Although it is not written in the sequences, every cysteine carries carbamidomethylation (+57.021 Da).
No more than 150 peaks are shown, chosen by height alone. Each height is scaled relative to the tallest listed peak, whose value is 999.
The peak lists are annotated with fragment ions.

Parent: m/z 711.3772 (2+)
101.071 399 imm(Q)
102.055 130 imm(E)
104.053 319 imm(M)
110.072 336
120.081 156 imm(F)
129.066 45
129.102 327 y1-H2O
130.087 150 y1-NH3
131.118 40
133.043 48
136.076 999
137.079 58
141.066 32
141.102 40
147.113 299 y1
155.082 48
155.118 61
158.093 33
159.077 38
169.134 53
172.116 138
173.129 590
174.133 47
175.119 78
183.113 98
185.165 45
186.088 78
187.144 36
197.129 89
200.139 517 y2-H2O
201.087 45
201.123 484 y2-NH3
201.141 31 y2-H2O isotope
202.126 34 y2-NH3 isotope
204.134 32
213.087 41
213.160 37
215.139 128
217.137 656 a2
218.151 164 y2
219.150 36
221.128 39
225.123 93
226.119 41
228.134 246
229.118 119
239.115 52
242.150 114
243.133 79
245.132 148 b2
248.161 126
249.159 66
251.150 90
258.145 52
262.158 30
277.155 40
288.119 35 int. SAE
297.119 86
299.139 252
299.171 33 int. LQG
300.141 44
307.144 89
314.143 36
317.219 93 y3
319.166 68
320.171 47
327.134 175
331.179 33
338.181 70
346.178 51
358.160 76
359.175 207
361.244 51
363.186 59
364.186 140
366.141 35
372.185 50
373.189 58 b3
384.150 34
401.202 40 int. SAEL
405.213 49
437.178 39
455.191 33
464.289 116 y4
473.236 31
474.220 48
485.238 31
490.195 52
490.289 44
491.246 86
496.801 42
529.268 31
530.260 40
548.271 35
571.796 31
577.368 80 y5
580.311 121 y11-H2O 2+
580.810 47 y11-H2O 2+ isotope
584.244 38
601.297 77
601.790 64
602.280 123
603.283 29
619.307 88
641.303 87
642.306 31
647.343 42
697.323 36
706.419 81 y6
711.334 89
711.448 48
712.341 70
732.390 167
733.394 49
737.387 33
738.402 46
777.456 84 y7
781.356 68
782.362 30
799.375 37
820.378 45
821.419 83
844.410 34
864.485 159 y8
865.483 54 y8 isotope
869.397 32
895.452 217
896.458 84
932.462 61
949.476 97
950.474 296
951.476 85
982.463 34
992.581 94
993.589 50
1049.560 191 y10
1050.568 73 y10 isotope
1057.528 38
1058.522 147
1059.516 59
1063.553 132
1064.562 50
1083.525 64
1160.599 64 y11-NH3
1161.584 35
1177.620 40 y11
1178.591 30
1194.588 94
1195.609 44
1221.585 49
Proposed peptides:
1. MLQGQSAELFVAK, probability 99%
Modifications: none | Share of listed intensity explained: 34% | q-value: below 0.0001 | Species: Mus musculus | Observed mass: 1420.740 Da | Residues the ladder does not order: M1-L2, G4-Q5

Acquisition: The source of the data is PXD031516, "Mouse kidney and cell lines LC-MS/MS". Source species: Mus musculus. Conditions of this sample: genotype: wild type. For digestion, trypsin was used. Fragmentation | HCD.